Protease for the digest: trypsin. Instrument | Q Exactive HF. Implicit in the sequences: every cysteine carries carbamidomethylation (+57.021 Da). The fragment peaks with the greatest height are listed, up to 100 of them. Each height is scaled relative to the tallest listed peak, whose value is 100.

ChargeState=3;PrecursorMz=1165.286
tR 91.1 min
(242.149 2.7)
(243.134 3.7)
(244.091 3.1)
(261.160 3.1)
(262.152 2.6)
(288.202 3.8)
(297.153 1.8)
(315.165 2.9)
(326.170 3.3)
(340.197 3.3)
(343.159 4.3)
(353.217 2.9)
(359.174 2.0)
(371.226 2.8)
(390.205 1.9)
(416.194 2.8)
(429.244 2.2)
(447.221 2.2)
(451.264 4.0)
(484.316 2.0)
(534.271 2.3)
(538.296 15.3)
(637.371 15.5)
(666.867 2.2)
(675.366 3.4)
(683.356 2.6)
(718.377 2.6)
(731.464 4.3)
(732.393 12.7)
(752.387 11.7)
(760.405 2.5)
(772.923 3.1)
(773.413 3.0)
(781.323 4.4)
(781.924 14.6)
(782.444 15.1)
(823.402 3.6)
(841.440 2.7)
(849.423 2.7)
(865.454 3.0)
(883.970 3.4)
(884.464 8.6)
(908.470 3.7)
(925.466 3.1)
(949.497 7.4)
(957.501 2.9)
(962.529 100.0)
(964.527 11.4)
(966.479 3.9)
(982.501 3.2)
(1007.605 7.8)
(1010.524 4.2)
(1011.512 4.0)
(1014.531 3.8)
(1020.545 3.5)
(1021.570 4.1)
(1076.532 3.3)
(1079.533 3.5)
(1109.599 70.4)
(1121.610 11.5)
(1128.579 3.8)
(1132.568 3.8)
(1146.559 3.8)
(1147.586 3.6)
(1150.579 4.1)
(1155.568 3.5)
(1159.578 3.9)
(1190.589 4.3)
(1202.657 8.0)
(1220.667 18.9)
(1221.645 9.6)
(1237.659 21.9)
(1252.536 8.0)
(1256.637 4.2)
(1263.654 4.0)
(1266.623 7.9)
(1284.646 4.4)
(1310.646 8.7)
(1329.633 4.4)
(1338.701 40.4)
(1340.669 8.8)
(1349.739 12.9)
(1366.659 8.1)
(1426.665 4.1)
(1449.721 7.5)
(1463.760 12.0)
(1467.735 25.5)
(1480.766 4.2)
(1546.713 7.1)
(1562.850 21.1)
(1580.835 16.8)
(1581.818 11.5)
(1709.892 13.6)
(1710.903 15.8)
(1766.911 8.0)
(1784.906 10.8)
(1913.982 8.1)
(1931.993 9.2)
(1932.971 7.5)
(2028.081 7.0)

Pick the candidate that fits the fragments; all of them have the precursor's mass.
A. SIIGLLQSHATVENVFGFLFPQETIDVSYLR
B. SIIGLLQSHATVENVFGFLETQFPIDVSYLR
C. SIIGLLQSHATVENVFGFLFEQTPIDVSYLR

B fits best.

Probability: 0.99
Marked peaks: 242.149 (int LQ), 243.134 (int LE), 244.091 (int EN), 261.160 (int FL), 288.202 (y2+), 326.170 (int PID), 343.159 (int VEN), 353.217 (b4-H2O+), 371.226 (b4+), 447.221 (int GFLE), 451.264 (y3+), 484.316 (b5+), 538.296 (y4+), 637.371 (y5+), 666.867 (b13-NH3++), 675.366 (b13++), 732.393 (b14++), 752.387 (y6+), 772.923 (b15-H2O++), 773.413 (b15-NH3++), 781.924 (b15++), 883.970 (b17++), 884.464 (y15-NH3++), 957.501 (b18++), 962.529 (y8+), 966.479 (y16++), 1109.599 (y9+), 1121.610 (b11+), 1128.579 (y19-H2O++), 1237.659 (y10+), 1338.701 (y11+), 1349.739 (b13+), 1449.721 (y12-H2O+), 1463.760 (b14+), 1467.735 (y12+), 1562.850 (b15+), 1580.835 (y13+), 1581.818 (y28-H2O++), 1709.892 (b16+), 1710.903 (y14-NH3+), 1766.911 (b17+), 1784.906 (y15+), 1913.982 (b18+), 1931.993 (y16+)